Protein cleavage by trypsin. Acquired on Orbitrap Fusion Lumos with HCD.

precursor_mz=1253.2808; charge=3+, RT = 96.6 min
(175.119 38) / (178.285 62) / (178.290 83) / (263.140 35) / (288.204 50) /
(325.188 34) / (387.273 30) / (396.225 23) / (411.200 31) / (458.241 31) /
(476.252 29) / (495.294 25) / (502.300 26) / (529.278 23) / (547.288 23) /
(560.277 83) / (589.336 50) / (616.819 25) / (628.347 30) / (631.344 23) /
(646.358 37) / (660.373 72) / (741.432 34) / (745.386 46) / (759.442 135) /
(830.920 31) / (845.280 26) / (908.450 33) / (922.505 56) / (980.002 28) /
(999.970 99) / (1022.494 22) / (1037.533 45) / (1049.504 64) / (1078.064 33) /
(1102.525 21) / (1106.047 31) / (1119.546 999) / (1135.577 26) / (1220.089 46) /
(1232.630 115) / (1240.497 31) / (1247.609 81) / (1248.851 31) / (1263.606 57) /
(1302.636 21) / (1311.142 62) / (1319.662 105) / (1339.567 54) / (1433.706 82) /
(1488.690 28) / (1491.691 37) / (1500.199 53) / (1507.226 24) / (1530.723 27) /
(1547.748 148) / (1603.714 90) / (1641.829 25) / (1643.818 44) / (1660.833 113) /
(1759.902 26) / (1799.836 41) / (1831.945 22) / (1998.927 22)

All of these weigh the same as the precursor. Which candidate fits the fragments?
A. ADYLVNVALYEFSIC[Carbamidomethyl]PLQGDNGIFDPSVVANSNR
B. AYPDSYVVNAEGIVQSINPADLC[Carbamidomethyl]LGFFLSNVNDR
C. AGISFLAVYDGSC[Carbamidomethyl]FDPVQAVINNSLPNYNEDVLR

C

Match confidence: firm
Peak annotations:
175.12,y1
288.20,y2
387.27,y3
502.30,y4
631.34,y5
745.39,y6
908.45,y7
1022.49,y8
1119.55,y9
560.28,y9²⁺
1232.63,y10
616.82,y10²⁺
1319.66,y11
1433.71,y12
1547.75,y13
1660.83,y14
830.92,y14²⁺
1759.90,y15
980.00,y17²⁺
1078.06,y19²⁺
1135.58,y20²⁺
1500.20,y26²⁺
476.25,b5
589.34,b6
660.37,b7
759.44,b8
922.51,b9
1037.53,b10
1488.69,b14
1603.71,b15
1799.84,b17
1998.93,b19
1102.53,y9-NH3
1302.64,y11-NH3
1530.72,y13-NH3
1643.82,y14-NH3
1491.69,y26-NH3²⁺
458.24,b5-H2O
741.43,b8-H2O
1247.61,p-NH3³⁺
263.14,int. VY
325.19,int. PVQ
396.23,int. PVQA
495.29,int. PVQAV